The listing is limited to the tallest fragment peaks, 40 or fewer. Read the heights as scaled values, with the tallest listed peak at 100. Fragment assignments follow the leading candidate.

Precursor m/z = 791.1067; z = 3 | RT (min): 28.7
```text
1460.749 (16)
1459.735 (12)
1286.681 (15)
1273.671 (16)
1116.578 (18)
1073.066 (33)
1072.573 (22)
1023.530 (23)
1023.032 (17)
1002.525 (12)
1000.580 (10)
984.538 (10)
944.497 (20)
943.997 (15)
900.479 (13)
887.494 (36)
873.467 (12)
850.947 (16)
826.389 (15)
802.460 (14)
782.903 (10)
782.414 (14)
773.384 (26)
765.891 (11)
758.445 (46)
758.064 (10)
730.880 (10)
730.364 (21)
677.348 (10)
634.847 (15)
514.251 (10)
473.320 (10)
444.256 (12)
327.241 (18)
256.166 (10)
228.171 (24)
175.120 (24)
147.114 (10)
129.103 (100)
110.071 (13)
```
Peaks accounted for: 175.12: y1 +R, 887.49: y8, 444.26: y8^2, 1000.58: y9 +I, 1273.67: y12 +GDT, 1459.74: y14 +GE, 730.36: y14^2, 765.89: y15^2 +A, 850.95: y17^2 +GL, 900.48: y18^2 +V, 944.00: y19^2 +S, 1023.03: y21^2 +SA, 1072.57: y22^2 +V, 228.17: b2 +VK, 327.24: b3 +V, 677.35: b15-18^2, 944.50: y19^2+i, 1023.53: y21^2+i, 1073.07: y22^2+i, 1460.75: y14+i
Best hit: VKVSASVGLAGEGDTIAGEVEKVR
Certainty: 90%
Alternative assignments: none
Elemental formula: C101H175N29O36; Share of listed intensity explained: 49%; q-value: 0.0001; Neutral mass: 2370.298 Da

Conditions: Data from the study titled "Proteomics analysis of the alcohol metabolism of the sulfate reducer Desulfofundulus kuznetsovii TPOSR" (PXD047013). Sampled organism(s): Desulfofundulus sp. TPOSR. Sample conditions: strain: TPOSR (DSM 110707); genome: GCF_011393055.1; material: cells; treatment: lactate (20 mM) as electron donor; time: mid-exponential phase. The proteins had been digested by trypsin. These are HCD spectra acquired on Orbitrap Exploris 480.